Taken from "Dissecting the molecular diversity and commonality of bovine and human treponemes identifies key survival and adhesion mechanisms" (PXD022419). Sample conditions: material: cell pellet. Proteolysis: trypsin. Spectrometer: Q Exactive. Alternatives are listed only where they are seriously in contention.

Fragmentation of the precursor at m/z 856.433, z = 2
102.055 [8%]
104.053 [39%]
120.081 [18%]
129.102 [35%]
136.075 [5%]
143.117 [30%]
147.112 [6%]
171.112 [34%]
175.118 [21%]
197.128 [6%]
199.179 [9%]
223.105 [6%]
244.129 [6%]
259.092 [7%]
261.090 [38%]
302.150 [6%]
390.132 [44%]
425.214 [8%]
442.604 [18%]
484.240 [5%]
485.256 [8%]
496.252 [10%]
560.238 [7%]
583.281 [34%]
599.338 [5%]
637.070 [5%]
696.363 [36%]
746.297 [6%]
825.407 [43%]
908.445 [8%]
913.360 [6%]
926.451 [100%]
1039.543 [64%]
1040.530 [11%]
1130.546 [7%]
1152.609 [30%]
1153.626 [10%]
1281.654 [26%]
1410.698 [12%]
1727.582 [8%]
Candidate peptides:
  AVMEELLTELSASYR, almost certain
Mods: none
Cleavages seen: 12 of 14
Source protein: Alpha-1,4 glucan phosphorylase (HMPREF9195_00355, A0AA87NN68)
Observed mass: 1710.851 Da
Order not shown by the fragments: A1-V2, S13-Y14
Assignments:
y1: 175.118
y3: 425.214
y4: 496.252
y5: 583.281
y6: 696.363
y7: 825.407
y8: 926.451
y9: 1039.543
y10: 1152.609
y11: 1281.654
y12: 1410.698
b2: 171.112
b3: 302.150
b5: 560.238
y8-H2O: 908.445
a2: 143.117
EE internal: 259.092
ME internal: 261.090
MEE internal: 390.132
EELL internal: 485.256
imm. E: 102.055
imm. M: 104.053
imm. Y: 136.075